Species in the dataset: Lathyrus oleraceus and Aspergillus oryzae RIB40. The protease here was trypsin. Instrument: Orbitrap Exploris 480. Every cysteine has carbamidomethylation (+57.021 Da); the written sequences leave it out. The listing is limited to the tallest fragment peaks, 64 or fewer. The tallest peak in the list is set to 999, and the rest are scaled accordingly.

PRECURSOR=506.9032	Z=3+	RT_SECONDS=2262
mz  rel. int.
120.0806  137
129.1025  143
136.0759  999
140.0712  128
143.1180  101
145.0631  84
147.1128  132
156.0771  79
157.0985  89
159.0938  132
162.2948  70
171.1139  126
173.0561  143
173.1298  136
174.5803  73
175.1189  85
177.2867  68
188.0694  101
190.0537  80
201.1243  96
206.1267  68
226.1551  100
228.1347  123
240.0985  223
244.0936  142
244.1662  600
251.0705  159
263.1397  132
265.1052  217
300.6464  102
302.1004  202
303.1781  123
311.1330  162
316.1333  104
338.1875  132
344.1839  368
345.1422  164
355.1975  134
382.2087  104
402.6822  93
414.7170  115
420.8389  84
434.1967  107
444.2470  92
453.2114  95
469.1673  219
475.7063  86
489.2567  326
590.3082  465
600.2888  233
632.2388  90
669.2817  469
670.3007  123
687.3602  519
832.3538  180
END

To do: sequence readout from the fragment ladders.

The precursor sits at m/z 506.9032 with charge 3+, so the neutral mass is 1517.688 Da.

From a start of water plus a proton (19.018), the y ions read from the C-terminal end:
y1 175.1189: +156.1011 = R
y2 303.1781: +128.0592 = Q
y3 489.2567: +186.0786 = W
y4 590.3082: +101.0515 = T
y5 687.3602: +97.0520 = P
The whole peptide (MH+) lies 831.33 above the last y ion, matching an unresolved gap

Starting from a proton (1.007), the b series reads from the N-terminus:
b2 201.1243: +200.1170 = perhaps L/I + S, or T + V (order unknown)
b3 338.1875: +137.0632 = H
b4 453.2114: +115.0239 = D
b6 669.2817: +216.0703 = perhaps D + T, or E + S (order unknown)
b7 832.3538: +163.0721 = Y

Partial sequence: (200.1170 Da)HD(216.0703 Da)YPTWQR.

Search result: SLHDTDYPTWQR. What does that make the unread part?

- SL: calculated 200.116, observed 200.1170
- TD: calculated 216.075, observed 216.0703
Peptide mass: 1517.690 Da (calculated).

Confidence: confident
Annotation: {"136.08": "immonium Y", "159.09": "immonium W", "173.13": "a2+", "175.12": "y1+", "201.12": "b2+", "303.18": "y2+", "338.19": "b3+", "344.18": "y5++", "453.21": "b4+", "469.17": "internal HDTD", "489.26": "y3+", "590.31": "y4+", "669.28": "b6+", "687.36": "y5+", "832.35": "b7+"}